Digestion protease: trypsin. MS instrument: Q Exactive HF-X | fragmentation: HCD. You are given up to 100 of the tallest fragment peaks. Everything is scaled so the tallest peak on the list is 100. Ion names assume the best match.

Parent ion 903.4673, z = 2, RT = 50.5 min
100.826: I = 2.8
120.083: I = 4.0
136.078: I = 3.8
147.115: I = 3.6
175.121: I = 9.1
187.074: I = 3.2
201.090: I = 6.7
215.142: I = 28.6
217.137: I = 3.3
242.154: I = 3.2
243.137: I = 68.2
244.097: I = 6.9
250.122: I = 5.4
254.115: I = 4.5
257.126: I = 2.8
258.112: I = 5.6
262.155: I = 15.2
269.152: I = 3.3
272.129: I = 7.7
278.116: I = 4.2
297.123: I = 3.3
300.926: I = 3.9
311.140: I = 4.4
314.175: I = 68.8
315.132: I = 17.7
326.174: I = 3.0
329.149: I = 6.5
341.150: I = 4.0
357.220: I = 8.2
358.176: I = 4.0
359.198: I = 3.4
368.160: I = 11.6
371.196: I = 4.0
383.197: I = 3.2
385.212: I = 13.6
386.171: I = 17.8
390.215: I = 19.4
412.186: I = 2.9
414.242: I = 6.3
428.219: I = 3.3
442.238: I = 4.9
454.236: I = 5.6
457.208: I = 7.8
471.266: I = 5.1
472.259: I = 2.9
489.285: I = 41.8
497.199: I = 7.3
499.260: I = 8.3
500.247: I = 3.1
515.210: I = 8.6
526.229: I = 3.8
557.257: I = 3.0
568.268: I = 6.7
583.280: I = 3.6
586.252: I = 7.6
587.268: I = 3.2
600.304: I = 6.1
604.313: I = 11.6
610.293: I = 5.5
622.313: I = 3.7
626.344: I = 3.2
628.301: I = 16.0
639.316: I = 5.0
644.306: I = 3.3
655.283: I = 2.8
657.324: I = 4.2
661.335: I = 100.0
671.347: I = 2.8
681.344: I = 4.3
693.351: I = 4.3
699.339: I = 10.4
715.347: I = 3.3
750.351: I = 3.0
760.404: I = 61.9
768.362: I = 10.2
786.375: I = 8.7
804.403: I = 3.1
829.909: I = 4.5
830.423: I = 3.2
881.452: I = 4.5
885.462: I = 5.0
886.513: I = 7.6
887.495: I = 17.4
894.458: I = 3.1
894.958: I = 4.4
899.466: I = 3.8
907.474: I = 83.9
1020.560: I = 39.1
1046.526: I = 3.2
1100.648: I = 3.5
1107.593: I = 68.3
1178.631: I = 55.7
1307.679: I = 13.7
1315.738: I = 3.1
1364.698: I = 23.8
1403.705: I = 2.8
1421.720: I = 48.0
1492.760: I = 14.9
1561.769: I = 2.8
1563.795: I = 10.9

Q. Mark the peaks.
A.
m/z 120.08: Imm-F
m/z 175.12: y1
m/z 187.07: internal GE
m/z 201.09: internal EA
m/z 215.14: a2
m/z 243.14: b2
m/z 244.10: internal GGE
m/z 254.12: internal EAA-H2O
m/z 257.13: internal AAGG
m/z 258.11: internal GEA
m/z 262.16: y2
m/z 272.13: internal EAA
m/z 314.18: b3
m/z 315.13: internal AGGE
m/z 329.15: internal EAAG
m/z 357.22: a4
m/z 371.20: internal VGDV
m/z 385.21: b4
m/z 390.22: y3
m/z 414.24: a5
m/z 442.24: b5
m/z 471.27: a6
m/z 472.26: y4-NH3
m/z 489.29: y4
m/z 499.26: b6
m/z 600.30: a7
m/z 604.31: y5
m/z 610.29: b7-H2O
m/z 628.30: b7
m/z 644.31: y6-NH3
m/z 661.34: y6
m/z 671.35: a8
m/z 699.34: b8
m/z 760.40: y7
m/z 768.36: b9-H2O
m/z 786.38: b9
m/z 881.45: b10-H2O
m/z 894.46: prec-H2O^2
m/z 894.96: prec-NH3^2
m/z 899.47: b10
m/z 907.47: y8
m/z 1020.56: y9
m/z 1046.53: b11
m/z 1107.59: y10
m/z 1178.63: y11
m/z 1307.68: y12
m/z 1364.70: y13
m/z 1403.71: y14-H2O
m/z 1421.72: y14
m/z 1492.76: y15
m/z 1563.80: y16

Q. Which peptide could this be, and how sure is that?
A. IEAAGGEASLFVGDVQSR
Confidence: confident, 99%
Other candidates: none

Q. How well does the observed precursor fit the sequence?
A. Calc. m/z 903.4550, error +13.6 ppm.

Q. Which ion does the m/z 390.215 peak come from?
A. The annotation at m/z 390.215 is y3, which stands for the last 3 residues (QSR), charge 1+.